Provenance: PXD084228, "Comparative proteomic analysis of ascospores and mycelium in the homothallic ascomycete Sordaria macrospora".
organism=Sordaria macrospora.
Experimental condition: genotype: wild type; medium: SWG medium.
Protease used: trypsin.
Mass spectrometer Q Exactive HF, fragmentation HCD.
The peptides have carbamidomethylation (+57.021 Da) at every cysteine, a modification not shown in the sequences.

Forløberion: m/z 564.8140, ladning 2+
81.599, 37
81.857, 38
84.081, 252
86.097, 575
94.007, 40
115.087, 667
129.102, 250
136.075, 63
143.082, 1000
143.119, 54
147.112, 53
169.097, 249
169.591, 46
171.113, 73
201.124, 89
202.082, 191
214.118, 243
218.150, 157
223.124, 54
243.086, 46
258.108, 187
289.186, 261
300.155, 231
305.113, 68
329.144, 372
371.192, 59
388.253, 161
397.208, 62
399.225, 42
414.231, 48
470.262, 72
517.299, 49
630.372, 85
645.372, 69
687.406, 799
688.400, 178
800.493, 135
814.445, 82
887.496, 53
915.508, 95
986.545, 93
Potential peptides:
1. AAADIGLEVAAK | 90%
Elemental formula: C49H85N13O17
Calculated monoisotopic mass: 1127.6186 Da
Cleavages seen: 10 of 11
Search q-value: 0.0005
Protein: DNA-directed RNA polymerase subunit (SMACR_02360, A0A8S8ZYT4)
Residues the ladder does not order: none
Ion assignments: 84.081 [immonium K-NH3], 86.097 [immonium L/I], 115.087 [a2], 129.102 [y1-H2O], 143.082 [b2], 143.119 [internal IG-CO], 147.112 [y1], 171.113 [internal IG], 201.124 [y2-NH3], 214.118 [b3], 218.150 [y2], 258.108 [internal AAD], 289.186 [y3], 300.155 [internal ADI], 329.144 [b4], 371.192 [internal AADI], 388.253 [y4], 399.225 [internal DIGL], 517.299 [y5], 630.372 [y6], 687.406 [y7], 800.493 [y8], 915.508 [y9], 986.545 [y10]